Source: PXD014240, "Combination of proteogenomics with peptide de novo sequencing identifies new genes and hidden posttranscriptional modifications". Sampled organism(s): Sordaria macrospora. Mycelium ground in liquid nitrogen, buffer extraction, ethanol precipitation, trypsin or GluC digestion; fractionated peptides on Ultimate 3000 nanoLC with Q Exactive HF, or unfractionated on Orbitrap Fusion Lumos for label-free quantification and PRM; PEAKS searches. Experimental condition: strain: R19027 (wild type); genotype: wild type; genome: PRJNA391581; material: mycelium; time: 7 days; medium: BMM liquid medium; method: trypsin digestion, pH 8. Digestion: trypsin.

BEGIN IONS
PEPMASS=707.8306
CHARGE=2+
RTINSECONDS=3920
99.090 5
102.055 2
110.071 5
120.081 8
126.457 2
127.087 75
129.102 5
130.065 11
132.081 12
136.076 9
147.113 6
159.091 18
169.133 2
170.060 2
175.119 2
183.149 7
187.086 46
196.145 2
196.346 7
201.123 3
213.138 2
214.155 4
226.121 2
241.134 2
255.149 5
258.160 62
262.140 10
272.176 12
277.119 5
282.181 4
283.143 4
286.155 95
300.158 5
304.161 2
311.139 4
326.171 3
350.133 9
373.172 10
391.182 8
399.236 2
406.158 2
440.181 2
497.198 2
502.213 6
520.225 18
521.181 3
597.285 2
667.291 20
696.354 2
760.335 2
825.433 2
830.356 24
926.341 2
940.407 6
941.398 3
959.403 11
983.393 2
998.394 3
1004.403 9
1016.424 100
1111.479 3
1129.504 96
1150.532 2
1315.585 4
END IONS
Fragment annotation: 147.113: y1, 262.140: y2, 391.182: y3, 520.225: y4, 667.291: y5, 830.356: y6, 959.403: y7, 1016.424: y8, 1129.504: y9, 1315.585: y10, 286.155: b2, 399.236: b3, 129.102: y1-H2O, 373.172: y3-H2O, 502.213: y4-H2O, 258.160: a2, 277.119: internal-FE, 283.143: internal-YF-CO, 300.158: internal-LGE, 311.139: internal-YF, 350.133: internal-GEY, 406.158: internal-FEE, 440.181: internal-EYF, 102.055: imm E, 120.081: imm F, 136.076: imm Y, 159.091: imm W
Candidate peptides:
1. VWLGEYFEEDK, probability 99%
Elemental formula: C67H91N13O21
Calculated mass: 1413.6452 Da
Bonds covered: 10 of 10
Protein: Phosphoketolase (SMACR_06396, A0A8S8ZI62)
Residues: 456-466